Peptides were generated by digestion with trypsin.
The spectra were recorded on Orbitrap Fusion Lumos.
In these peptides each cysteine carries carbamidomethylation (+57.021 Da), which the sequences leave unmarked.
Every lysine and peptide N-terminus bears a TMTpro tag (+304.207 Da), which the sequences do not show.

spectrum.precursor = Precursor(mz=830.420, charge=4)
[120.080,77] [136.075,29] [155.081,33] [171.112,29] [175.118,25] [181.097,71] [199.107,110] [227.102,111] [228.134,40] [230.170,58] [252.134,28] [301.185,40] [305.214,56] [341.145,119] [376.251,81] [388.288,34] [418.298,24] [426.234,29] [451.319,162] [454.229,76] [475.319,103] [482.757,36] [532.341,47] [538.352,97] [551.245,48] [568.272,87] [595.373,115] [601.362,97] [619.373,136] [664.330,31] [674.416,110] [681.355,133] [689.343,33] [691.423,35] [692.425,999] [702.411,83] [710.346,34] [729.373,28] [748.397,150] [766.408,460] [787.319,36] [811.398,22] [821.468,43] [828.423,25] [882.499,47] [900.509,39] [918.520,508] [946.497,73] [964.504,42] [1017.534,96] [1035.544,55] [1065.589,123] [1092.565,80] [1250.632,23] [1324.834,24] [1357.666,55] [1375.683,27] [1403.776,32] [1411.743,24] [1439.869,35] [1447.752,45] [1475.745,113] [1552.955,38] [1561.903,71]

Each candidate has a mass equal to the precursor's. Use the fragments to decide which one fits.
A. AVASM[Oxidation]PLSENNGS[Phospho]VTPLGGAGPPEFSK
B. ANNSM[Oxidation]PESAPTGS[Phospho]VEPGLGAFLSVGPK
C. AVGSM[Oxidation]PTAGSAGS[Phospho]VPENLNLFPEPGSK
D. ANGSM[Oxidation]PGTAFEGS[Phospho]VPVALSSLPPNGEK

Answer: C (AVGSM[Oxidation]PTAGSAGS[Phospho]VPENLNLFPEPGSK). Matched fragment ions of the b and y series: 5 for A, 2 for B, 16 for C and 2 for D.

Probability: 90%
Other contenders: AVGSM[Oxidation]PTAGS[Phospho]AGSVPENLNLFPEPGSK - 10%
Ion assignments, assuming the first: 692.425 [y4+], 918.520 [y6+], 766.408 [b5+], 451.319 [y1+], 748.397 [b5-H2O+], 619.373 [b4+], 681.355 [int PENLNL], 1065.589 [y7+], 341.145 [int PEN], 595.373 [y3+], 1475.745 [b14-H3PO4+], 227.102 [int PE], 674.416 [y4-H2O+], 199.107 [int PT], 475.319 [b2+], 601.362 [b4-H2O+], 538.352 [y2+], 1017.534 [b8-H2O+], 568.272 [int PENLN], 702.411 [b5-CH4SO+], 376.251 [b1+], 1092.565 [b9+], 120.080 [immonium F], 454.229 [int PENL], 946.497 [b7-H2O+], 181.097 [int PT-H2O], 305.214 [cleaved tag], 1035.544 [b8+], 532.341 [b3+], 821.468 [y5+], 964.504 [b7+], 228.134 [int NL], 900.509 [y6-H2O+], 155.081 [int PG], 171.112 [int PT-CO], 1250.632 [b11+]